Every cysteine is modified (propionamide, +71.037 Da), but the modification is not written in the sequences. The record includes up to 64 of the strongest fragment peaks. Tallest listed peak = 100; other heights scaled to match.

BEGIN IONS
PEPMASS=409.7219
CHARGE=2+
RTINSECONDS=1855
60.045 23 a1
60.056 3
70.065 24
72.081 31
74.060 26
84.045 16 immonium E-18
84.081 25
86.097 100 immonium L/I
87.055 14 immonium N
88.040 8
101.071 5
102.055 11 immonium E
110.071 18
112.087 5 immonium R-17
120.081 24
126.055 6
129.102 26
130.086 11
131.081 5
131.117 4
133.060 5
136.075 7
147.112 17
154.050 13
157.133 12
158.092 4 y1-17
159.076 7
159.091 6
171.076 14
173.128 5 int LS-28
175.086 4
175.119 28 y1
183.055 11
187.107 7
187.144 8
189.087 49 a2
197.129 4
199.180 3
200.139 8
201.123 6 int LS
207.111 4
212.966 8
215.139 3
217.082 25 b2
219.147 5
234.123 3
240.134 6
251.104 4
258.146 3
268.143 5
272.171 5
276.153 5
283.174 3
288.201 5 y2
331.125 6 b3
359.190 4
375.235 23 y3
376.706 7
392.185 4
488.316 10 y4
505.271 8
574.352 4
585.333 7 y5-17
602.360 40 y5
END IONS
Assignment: SENLSLR
Confidence: 0.65
Could also be: SENISLR (confidence 0.30)

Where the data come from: The sample comes from Bos taurus. Sample conditions: strain: German Holstein; material: kidney cortex and medulla; medium: total mixed ration, 15% crude protein. Cleaved with trypsin. The instrument was Q Exactive HF.